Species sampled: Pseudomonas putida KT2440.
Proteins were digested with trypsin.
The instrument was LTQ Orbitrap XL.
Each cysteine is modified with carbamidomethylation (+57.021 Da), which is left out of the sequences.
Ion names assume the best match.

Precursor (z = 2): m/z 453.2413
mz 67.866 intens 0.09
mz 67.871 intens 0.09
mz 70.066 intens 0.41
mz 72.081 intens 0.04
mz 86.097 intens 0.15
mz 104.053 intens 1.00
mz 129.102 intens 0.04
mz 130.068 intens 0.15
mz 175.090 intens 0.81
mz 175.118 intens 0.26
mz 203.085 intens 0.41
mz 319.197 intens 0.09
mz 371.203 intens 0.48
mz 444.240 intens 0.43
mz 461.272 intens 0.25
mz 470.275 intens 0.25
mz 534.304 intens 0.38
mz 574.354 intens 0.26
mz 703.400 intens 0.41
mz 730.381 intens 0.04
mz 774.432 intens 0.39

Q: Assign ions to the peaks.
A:
- 319.197: y3 +TAK
- 461.272: y5 +AA
- 574.354: y6 +L
- 703.400: y7 +E
- 774.432: y8 +A
- 203.085: b2 +MA
- 129.102: y1-H2O
- 175.090: a2
- 444.240: p-H2O++
- 86.097: immonium L/I
- 104.053: immonium M

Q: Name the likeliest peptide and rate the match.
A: {"MAELAATAK": 0.99}

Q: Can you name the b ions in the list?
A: b2.

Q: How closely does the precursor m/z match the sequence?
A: Against the calculated m/z of 453.2417, the error is -0.8 ppm.

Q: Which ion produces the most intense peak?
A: Identity of m/z 104.053: immonium M - the immonium ion of methionine.

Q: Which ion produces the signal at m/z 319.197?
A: What appears at m/z 319.197 is y3, namely the last 3 residues (TAK), charge 1+.